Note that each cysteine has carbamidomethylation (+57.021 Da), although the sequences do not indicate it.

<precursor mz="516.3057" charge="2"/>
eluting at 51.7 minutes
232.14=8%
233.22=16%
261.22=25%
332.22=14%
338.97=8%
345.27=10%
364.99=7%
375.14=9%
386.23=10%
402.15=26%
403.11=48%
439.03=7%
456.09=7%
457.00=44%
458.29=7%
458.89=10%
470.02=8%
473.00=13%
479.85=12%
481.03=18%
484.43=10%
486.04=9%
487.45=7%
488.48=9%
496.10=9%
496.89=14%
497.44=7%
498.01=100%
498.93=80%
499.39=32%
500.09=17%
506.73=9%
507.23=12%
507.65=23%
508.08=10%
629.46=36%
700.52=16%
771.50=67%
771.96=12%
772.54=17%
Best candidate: IFAALNGLGR 99%
Chemical formula: C47H78N14O12 | Mass error: +4.3 ppm | Explained intensity: 36% | Cleavages seen: 6 of 9 | Precursor neutral mass: 1030.597 Da | Order not shown by the fragments: I1-F2, L5-N6, G9-R10
Assigned peaks:
232.14=8% <y2>
233.22=16% <a2>
261.22=25% <b2>
332.22=14% <b3>
338.97=8% <?>
345.27=10% <y3>
364.99=7% <?>
375.14=9% <?>
386.23=10% <y8++ or b4-NH3>
402.15=26% <y4>
403.11=48% <b4>
439.03=7% <?>
456.09=7% <?>
457.00=44% <?>
458.29=7% <?>
458.89=10% <?>
470.02=8% <?>
473.00=13% <?>
479.85=12% <?>
481.03=18% <?>
484.43=10% <?>
486.04=9% <?>
487.45=7% <?>
488.48=9% <?>
496.10=9% <?>
496.89=14% <?>
497.44=7% <?>
498.01=100% <?>
498.93=80% <?>
499.39=32% <?>
500.09=17% <?>
506.73=9% <?>
507.23=12% <precursor-H2O++>
507.65=23% <?>
508.08=10% <?>
629.46=36% <y6>
700.52=16% <y7>
771.50=67% <y8>
771.96=12% <?>
772.54=17% <?>

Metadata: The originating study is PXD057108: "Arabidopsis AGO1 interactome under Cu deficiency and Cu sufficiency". The sample originates from Arabidopsis thaliana. Sample conditions: strain: Col-0; material: seedlings; time: 12 days growth; extract: Strep-Tactin affinity purification of TST-AGO1 complexes. Proteins were subjected to digestion with trypsin. Spectra from Orbitrap Fusion, fragmentation method CID. The fragment scans are low resolution (about ±0.5 m/z).